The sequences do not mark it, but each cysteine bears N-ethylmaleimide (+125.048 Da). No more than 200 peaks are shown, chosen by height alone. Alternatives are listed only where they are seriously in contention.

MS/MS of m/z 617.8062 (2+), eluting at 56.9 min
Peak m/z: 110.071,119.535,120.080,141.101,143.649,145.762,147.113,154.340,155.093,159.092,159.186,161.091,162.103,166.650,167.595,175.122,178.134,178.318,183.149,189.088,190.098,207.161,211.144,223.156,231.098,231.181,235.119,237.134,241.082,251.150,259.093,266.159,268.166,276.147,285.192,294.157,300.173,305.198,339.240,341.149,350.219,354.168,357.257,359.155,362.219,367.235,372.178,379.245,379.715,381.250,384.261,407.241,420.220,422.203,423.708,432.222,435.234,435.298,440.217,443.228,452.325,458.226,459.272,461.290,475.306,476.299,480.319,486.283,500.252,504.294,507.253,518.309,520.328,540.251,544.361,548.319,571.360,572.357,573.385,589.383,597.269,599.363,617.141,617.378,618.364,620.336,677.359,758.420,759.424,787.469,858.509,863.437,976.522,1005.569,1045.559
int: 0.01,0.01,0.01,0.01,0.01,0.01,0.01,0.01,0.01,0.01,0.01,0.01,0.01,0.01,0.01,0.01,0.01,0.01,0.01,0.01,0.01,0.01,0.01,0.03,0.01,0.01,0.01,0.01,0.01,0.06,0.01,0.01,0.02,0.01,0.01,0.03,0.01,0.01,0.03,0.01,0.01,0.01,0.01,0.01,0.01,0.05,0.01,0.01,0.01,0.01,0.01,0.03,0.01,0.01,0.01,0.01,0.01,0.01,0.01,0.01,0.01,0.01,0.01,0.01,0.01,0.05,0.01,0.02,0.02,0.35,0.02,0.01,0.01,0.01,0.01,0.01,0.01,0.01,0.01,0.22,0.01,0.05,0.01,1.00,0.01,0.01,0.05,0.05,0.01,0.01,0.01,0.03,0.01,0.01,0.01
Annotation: y4 at 420.220; y5 +S at 507.253; y6 +L at 620.336; y7 +G at 677.359; y8 +W at 863.437; y8++ at 432.222; y9 +L at 976.522; b2 +EE at 259.093; b3 +L at 372.178; y8-NH3++ at 423.708; b2-H2O at 241.082; b3-H2O at 354.168; b4-H2O at 540.251; b5-H2O at 597.269; a2 at 231.098; immonium W at 159.092
Call: EELWGLSGTSR, probability 90%
Bond coverage: 6 of 10; Order not shown by the fragments: G8-R11

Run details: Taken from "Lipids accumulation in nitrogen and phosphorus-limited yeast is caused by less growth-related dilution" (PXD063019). Organisms in this study: Yarrowia lipolytica and Rhodotorula toruloides. Experimental condition: strain: IFO0880; material: cells; method: label-free data-dependent acquisition, Orbitrap Fusion Lumos. Peptides were generated by digestion with trypsin. Spectra were acquired by HCD fragmentation.